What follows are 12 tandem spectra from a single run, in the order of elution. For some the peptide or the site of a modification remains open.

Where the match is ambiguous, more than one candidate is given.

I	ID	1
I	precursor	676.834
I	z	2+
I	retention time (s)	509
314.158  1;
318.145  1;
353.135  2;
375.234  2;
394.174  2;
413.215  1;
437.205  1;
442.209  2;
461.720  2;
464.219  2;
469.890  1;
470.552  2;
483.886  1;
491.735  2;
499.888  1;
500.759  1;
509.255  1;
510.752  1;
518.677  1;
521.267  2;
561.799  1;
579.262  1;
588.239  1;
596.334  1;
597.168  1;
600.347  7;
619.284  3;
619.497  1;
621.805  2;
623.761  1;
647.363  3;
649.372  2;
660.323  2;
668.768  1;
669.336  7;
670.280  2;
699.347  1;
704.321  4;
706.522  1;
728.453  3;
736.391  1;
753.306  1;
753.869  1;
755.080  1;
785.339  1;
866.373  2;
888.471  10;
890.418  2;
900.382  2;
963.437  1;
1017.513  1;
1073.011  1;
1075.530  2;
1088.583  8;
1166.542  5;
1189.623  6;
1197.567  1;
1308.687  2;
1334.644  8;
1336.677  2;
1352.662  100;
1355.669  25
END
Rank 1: YTAEC[+57.0215]KPQVTR - probable
Chemical formula: C57H93N17O19S; From protein: Vitronectin (VTN, P04004); Peptide ends: one end was not made by the enzyme
Interpreted peaks: y3 375.234; y5 600.347; y7 888.471; y8 1017.513; y8^2+ 509.255; b3-H2O 318.145; parent 1352.662

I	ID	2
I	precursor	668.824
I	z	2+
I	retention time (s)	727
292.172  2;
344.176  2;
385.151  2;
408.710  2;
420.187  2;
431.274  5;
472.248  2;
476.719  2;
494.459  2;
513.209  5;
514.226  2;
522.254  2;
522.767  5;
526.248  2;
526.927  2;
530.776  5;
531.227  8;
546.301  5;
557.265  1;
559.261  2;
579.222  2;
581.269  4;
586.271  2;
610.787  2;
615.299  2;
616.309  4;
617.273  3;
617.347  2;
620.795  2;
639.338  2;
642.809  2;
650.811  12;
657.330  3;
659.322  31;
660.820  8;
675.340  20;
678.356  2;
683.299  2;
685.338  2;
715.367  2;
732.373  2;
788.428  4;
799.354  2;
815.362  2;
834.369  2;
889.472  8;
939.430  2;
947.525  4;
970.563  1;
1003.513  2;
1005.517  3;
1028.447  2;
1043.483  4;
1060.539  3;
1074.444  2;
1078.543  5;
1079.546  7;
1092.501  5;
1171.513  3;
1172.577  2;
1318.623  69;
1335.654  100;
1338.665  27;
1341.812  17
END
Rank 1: EFGNTLEDK[+57.0215]AR - uncertain
Interpreted peaks: y3 431.274; y4 546.301; y5 675.340; y6 788.428; y7 889.472; y8 1003.513; y9 1060.539; y9^2+ 530.776; y5-H2O 657.330; y9-NH3^2+ 522.254; b5-H2O 531.227

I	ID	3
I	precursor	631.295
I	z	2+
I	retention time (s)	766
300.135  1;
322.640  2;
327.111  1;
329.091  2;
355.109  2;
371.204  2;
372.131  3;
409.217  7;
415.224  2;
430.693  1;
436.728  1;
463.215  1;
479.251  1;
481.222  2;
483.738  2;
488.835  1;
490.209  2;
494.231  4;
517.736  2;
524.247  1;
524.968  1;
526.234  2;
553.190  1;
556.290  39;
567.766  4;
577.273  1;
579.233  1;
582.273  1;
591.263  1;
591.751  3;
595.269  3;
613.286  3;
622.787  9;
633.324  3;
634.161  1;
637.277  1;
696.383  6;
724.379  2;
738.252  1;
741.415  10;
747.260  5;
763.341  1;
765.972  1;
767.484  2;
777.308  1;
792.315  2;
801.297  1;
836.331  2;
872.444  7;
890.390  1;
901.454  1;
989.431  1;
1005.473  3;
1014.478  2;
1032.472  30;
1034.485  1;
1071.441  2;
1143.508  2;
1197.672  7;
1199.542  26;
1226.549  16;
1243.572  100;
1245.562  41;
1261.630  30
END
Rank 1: QTC[+57.0215]MK[+57.0215]FYAR - favoured
Interpreted peaks: y3 409.217; y4 556.290; y5 741.415; y5^2+ 371.204; y6 872.444; y6^2+ 436.728; y7 1032.472; y5-NH3 724.379; b3-H2O 372.131; b6-NH3 836.331; parent-NH3^2+ 622.787

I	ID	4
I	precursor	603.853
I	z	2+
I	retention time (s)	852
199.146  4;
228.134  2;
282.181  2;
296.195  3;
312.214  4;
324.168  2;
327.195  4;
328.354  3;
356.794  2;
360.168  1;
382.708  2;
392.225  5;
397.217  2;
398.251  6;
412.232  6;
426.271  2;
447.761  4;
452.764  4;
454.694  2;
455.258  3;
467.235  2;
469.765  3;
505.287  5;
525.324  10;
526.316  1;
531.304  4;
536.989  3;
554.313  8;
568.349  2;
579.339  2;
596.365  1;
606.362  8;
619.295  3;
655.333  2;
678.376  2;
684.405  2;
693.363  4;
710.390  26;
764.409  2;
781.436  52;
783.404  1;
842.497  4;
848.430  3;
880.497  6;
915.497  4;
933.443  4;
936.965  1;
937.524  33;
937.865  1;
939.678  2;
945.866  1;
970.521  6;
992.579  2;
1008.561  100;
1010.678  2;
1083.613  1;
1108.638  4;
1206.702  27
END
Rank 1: VVAGVANALAH[+57.0215]K - favoured
Interpreted peaks: y3 412.232; y4 525.324; y6 710.390; y7 781.436; y8 880.497; y9 937.524; y10 1008.561; y11^2+ 554.313; b2 199.146; b5 426.271; y2-NH3 324.168; y6-NH3 693.363; y7-NH3 764.409; y7-NH3^2+ 382.708; parent 1206.702; int VAG 228.134

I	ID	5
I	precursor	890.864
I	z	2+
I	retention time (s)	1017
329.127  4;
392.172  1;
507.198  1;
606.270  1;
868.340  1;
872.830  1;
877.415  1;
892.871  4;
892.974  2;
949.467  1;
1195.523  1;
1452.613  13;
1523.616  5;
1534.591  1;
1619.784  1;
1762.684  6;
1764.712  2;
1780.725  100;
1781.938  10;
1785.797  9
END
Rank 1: C[+57.0215]PAPC[+57.0215]SC[+57.0215]AGTLVDC[+57.0215]GR - probable
Chemical formula: C68H113N23O25S4; From protein: Platelet glycoprotein Ib beta chain (GP1BB, P13224); Peptide ends: one end was not made by the enzyme
Interpreted peaks: y3 392.172; y4 507.198; y5 606.270; y8 877.415; y11 1195.523; y13 1452.613; y14 1523.616; b3 329.127; parent 1780.725

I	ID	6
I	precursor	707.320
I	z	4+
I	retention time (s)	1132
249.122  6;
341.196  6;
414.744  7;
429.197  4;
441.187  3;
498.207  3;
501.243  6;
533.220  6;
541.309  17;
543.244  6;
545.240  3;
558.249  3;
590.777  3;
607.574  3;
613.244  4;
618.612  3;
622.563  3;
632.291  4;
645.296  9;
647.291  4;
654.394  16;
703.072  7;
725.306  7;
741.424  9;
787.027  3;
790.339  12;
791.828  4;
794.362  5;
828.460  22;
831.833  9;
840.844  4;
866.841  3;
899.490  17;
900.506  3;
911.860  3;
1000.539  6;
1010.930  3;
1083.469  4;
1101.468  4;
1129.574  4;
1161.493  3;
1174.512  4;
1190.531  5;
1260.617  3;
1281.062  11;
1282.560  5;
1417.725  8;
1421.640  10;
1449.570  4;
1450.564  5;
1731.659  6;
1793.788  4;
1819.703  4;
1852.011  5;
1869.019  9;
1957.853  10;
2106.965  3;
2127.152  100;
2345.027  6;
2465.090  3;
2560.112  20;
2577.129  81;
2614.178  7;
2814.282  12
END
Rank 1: FTPTETN[+0.9840]KAEQC[+57.0215]C[+57.0215]EETASSISLHGK - uncertain; or FTPTETNKAEQ[+0.9840]C[+57.0215]C[+57.0215]EETASSISLHGK - outside chance
Interpreted peaks (top candidate): y3 341.196; y5 541.309; y6 654.394; y7 741.424; y8 828.460; y9 899.490; y10 1000.539; y11 1129.574; y21^2+ 1190.531; b2 249.122; y23-H2O 2560.112; y23-NH3^2+ 1281.062; b5-H2O 558.249; b14-NH3^2+ 840.844; parent-NH3^4+ 703.072; int TPTE 429.197

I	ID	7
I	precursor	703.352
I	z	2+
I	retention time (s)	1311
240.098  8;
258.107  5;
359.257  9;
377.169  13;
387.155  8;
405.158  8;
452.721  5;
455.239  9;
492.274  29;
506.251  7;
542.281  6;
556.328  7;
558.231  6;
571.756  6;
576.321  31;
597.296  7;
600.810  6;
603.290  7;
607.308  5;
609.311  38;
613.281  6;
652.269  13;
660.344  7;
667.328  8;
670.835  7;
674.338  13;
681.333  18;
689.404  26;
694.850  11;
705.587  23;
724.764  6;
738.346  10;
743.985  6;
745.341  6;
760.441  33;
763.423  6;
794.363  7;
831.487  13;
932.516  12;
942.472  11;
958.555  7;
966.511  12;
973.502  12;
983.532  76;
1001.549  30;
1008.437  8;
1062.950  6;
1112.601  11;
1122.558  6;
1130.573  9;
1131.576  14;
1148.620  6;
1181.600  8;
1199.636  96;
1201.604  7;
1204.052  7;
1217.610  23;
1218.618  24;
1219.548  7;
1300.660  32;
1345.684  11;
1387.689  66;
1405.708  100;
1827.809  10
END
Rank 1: STSES[-18.0106]TAALGC[+57.0215]LVK - favoured; or STSEST[-18.0106]AALGC[+57.0215]LVK - outside chance
Interpreted peaks (top candidate): y5 576.321; y6 689.404; y7 760.441; y8 831.487; y9 932.516; y10 1001.549; y11 1130.573; y12 1217.610; y12^2+ 609.311; b4 405.158; y10-H2O 983.532; y10-H2O^2+ 492.274; y12-NH3^2+ 600.810; y13-H2O 1300.660; b3-H2O 258.107; b4-H2O 387.155; a4 377.169; parent-NH3^2+ 694.850; parent 1405.708; y12 iso1 1218.618

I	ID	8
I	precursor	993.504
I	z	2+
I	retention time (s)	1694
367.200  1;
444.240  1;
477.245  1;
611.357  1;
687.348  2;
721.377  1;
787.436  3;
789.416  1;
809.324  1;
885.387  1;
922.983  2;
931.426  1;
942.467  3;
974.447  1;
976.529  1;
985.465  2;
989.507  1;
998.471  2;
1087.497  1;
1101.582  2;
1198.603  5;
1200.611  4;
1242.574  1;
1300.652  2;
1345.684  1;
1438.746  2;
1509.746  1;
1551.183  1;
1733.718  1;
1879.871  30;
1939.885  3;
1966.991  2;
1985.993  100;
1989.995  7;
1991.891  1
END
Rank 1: NKYAASSYLSLTPEQWK - probable
Chemical formula: C91H136N22O28; Peptide ends: one end was not made by the enzyme
Interpreted peaks: y5 687.348; y9 1101.582; y12 1438.746; y13 1509.746; b4 477.245; b11 1198.603; parent 1985.993

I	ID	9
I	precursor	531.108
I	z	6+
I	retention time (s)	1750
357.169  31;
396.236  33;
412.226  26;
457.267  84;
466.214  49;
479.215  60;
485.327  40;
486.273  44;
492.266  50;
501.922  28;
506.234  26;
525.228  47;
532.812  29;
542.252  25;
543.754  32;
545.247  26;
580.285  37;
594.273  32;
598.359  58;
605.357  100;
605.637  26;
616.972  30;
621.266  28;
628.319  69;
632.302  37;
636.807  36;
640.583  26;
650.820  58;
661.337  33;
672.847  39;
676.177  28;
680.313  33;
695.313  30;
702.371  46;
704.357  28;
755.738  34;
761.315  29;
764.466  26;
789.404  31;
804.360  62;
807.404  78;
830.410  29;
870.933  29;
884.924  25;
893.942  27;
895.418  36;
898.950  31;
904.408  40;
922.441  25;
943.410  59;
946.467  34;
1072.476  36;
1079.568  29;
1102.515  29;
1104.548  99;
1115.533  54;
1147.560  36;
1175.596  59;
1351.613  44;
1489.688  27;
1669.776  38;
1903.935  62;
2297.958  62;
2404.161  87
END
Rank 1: KVADALTNAVAHVD[+57.0215]DMPNALSALSDLHAHK - outside chance; or KVADALTNAVAHVDD[+57.0215]MPNALSALSDLHAHK - outside chance; or KVADALTNAVAH[+57.0215]VDDMPNALSALSDLHAHK - outside chance
Interpreted peaks (top candidate): y4 492.266; y5 605.357; y7 807.404; y17^2+ 946.467; b6 598.359; b15^2+ 789.404; y6-H2O 702.371

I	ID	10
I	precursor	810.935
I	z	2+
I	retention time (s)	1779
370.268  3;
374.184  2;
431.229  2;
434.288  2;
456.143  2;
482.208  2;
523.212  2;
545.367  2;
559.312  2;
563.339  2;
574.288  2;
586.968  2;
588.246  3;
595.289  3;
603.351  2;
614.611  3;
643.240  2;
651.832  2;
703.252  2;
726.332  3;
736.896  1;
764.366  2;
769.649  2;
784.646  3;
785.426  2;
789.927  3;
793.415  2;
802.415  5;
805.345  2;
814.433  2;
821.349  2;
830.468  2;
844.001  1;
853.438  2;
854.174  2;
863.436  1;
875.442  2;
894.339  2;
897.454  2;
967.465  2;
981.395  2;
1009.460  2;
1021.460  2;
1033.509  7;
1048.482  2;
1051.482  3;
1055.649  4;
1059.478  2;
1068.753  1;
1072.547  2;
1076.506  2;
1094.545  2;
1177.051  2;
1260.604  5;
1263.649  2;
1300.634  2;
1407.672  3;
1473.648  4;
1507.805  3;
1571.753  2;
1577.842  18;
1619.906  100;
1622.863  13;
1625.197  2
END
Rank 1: unidentified

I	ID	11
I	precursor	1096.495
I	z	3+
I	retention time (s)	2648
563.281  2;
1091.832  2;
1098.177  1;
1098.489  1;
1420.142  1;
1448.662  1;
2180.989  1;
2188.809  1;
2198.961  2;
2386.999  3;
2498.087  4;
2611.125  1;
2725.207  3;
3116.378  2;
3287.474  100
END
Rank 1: TAGYGINILGM[+15.9949]DPLSTPFDNEFYNGLC[+57.0215]NR and a sodium ion in place of a proton (+21.982 Da), position not fixed by the fragments - outside chance; or C[+57.0215]VEADC[+57.0215]GQM[+15.9949]QEELDLTISAETRKQTAC[+57.0215]K - outside chance; or TAGYGINILGMDP[+15.9949]LSTPFDNEFYNGLC[+57.0215]NR, carrying a sodium ion in place of a proton (+21.982 Da) at an undetermined site - outside chance; or TAGYGINILGMDPLSTP[+15.9949]FDNEFYNGLC[+57.0215]NR, carrying a sodium ion in place of a proton (+21.982 Da) at an undetermined site - outside chance
Interpreted peaks (top candidate): y21 2498.087; y22 2611.125; y23 2725.207; b6 563.281; parent 3287.474

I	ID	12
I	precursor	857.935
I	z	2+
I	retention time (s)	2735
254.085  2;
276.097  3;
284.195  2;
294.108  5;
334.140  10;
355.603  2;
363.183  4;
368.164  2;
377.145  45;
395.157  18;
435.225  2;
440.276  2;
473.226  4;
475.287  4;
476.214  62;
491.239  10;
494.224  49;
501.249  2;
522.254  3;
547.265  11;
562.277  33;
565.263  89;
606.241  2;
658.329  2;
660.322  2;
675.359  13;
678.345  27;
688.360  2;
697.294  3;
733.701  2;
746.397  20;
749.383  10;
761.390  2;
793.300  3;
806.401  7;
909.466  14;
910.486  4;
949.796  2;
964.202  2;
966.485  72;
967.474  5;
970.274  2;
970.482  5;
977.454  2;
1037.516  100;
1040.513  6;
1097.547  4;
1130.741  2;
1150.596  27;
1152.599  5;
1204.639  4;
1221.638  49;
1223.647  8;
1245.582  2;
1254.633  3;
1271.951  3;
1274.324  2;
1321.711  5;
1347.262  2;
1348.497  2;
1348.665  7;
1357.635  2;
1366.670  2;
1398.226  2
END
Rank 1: [+43.0058]-SYTVAIAGYALAQMGR - probable
Chemical formula: C75H119N21O23S; From protein: Complement C3 (C3, P01024)
Interpreted peaks: y3 363.183; y4 491.239; y5 562.277; y6 675.359; y7 746.397; y8 909.466; y9 966.485; y10 1037.516; y11 1150.596; y12 1221.638; b2 294.108; b3 395.157; b4 494.224; b5 565.263; b6 678.345; b7 749.383; b8 806.401; b10 1040.513; y4-H2O 473.226; y6-NH3 658.329; b2-H2O 276.097; b3-H2O 377.145; b4-H2O 476.214; int VAI 284.195; int YTVA 435.225

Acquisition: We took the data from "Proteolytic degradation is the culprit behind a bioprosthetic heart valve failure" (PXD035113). Material from Homo sapiens was analysed. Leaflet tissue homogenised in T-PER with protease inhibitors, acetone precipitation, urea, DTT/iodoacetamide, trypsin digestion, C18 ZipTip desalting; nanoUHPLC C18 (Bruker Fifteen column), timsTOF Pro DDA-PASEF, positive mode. Protease for the digest: trypsin.